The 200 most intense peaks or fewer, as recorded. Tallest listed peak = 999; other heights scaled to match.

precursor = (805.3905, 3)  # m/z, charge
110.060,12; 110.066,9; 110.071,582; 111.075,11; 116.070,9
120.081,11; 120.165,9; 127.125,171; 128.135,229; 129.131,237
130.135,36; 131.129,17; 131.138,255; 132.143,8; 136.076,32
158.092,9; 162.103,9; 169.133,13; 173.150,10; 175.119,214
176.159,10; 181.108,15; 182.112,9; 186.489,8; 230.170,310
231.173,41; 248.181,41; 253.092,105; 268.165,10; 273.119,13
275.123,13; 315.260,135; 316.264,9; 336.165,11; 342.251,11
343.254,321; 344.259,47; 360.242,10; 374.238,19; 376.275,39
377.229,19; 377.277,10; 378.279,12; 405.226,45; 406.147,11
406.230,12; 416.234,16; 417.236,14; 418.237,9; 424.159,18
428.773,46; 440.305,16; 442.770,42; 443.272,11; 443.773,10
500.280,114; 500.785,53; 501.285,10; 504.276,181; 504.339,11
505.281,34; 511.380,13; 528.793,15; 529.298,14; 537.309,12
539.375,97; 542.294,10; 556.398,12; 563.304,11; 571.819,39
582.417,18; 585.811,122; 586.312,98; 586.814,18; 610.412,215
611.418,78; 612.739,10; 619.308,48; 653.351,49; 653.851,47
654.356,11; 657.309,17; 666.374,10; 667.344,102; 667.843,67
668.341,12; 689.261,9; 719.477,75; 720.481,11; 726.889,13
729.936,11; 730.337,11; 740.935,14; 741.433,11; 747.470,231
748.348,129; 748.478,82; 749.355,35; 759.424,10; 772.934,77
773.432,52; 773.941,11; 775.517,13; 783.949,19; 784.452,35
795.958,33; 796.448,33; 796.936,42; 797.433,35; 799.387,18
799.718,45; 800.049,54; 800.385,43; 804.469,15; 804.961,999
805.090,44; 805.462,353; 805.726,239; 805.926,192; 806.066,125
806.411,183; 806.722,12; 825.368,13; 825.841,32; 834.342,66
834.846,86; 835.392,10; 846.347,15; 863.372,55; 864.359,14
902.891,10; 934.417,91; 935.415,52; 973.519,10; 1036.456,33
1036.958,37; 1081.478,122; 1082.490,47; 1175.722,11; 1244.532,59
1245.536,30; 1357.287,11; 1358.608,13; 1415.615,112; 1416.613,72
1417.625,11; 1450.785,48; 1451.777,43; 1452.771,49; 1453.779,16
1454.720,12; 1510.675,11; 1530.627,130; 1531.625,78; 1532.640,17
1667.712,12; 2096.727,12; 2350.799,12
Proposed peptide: (+229.16)-IPVAHHDGNYFADEDTLDR, 0.99
Monoisotopic mass: 2413.1501 Da | Precursor mass error: -0.2 ppm | Matched intensity: 64% | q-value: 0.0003 | Protein match: Phosphoribosylformylglycinamidine synthase subunit PurQ (purQ, A0A3T1CH84) | Protein's organism: Qipengyuania flava
Fragment assignments: 175.119 y1, 504.276 y4, 619.308 y5, 748.348 y6, 863.372 y7, 934.417 y8, 1081.478 y9, 1244.532 y10, 1415.615 y12, 1530.627 y13, 1667.712 y14, 834.342 y14++, 902.891 y15++, 1036.456 y18++, 343.254 b1, 440.305 b2, 539.375 b3, 610.412 b4, 747.470 b5, 374.238 b5++, 442.770 b6++, 500.280 b7++, 528.793 b8++, 585.811 b9++, 667.344 b10++, 158.092 y1-NH3, 273.119 y2-NH3, 730.337 y6-H2O, 846.347 y7-NH3, 825.841 y14-NH3++, 315.260 a1, 511.380 a3, 582.417 a4, 719.477 a5, 799.387 parent-H2O+++, 799.718 parent-NH3+++, 253.092 int. HD, 268.165 int. PVA, 275.123 int. HH, 405.226 int. PVAH, 424.159 int. HDGN, 657.309 int. PVAHHD, 110.071 immonium H, 120.081 immonium F, 136.076 immonium Y, 230.170 tag ion, 127.125 tag reporter, 128.135 tag reporter, 129.131 tag reporter, 130.135 tag reporter, 131.138 tag reporter, 111.075 immonium H iso1, 132.143 tag reporter iso1, 231.173 tag ion iso1, 316.264 a1 iso1, 344.259 b1 iso1, 406.230 int. PVAH iso1, 443.272 b6++ iso1, 443.773 b6++ iso2, 500.785 b7++ iso1, 501.285 b7++ iso2, 505.281 y4 iso1, 529.298 b8++ iso1, 586.312 b9++ iso1, 586.814 b9++ iso2, 611.418 b4 iso1, 667.843 b10++ iso1, 668.341 b10++ iso2, 720.481 a5 iso1, 748.478 b5 iso1, 749.355 y6 iso1, 800.049 parent-NH3+++ iso1, 800.385 parent-NH3+++ iso2, 834.846 y14++ iso1, 935.415 y8 iso1, 1036.958 y18++ iso1, 1082.490 y9 iso1, 1245.536 y10 iso1, 1416.613 y12 iso1, 1417.625 y12 iso2, 1531.625 y13 iso1, 1532.640 y13 iso2

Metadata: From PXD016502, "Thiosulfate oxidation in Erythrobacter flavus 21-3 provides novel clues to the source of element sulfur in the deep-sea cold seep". Derived from Qipengyuania flava. The study asks how the cold-seep bacterium Erythrobacter flavus 21-3, which lacks the Sox complex, oxidises thiosulfate and makes zero-valent sulfur. TMT proteomics compared cells grown in 2216E medium with or without 40 mM thiosulfate, harvested at 18 h and 36 h, in three biological replicates. Candidate genes were then tested with knockout mutants. Sample details: strain: 21-3; genome: CP032228; material: cells; genotype: wild type; medium: 2216E marine broth in artificial seawater. Digestion: trypsin. Instrument: Q Exactive Plus, HCD.